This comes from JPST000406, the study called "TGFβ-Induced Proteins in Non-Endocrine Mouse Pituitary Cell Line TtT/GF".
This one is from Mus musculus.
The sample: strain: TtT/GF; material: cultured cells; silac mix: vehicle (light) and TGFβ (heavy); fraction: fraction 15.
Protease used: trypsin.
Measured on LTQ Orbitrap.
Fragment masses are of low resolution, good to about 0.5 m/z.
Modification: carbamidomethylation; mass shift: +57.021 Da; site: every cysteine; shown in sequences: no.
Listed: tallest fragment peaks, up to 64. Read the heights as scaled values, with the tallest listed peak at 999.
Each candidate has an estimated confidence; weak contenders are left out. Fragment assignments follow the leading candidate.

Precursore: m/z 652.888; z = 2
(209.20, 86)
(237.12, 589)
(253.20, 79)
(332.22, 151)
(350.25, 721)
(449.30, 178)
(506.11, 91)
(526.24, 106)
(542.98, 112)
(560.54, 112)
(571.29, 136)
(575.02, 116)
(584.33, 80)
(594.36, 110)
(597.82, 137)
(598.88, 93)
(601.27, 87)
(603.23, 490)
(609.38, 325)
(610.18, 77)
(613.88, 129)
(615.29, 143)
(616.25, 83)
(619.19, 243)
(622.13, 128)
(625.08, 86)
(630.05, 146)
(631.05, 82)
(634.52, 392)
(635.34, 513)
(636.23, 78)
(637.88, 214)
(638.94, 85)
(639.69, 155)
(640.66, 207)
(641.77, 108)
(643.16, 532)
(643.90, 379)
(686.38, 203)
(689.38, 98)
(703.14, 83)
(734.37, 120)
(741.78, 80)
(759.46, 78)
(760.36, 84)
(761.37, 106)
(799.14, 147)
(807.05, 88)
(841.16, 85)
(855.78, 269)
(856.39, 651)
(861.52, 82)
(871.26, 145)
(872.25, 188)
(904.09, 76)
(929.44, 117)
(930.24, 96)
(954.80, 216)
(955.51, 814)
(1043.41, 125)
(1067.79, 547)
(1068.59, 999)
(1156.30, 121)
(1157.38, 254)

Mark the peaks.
{"y10+": 1068.59, "y9+": 955.51, "b3+": 350.25, "y8+": 856.39, "b2+": 237.12, "y11++": 603.23, "precursor-H2O++": 643.90, "b6+": 619.19, "y6+": 686.38, "b4+": 449.30, "b3-H2O+": 332.22, "y5+": 571.29, "b7+": 734.37, "b5+": 506.11, "b6-H2O+": 601.27, "a2+": 209.20}

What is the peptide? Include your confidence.
1. VHLVGIDIFTGK(+6.02) (high, 99%)

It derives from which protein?
Eukaryotic translation initiation factor 5A-1 (Eif5a, P63242), residues 56 to 67; number of other genes with the same peptide: 2.

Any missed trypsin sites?
Count: 0.

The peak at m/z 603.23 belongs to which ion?
Ion y11++ is the peak at m/z 603.23: the last 11 residues (HLVGIDIFTGK), charge 2+.

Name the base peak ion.
The peak at m/z 1068.59 is the ion y10+, which here means the last 10 residues (LVGIDIFTGK), charge 1+.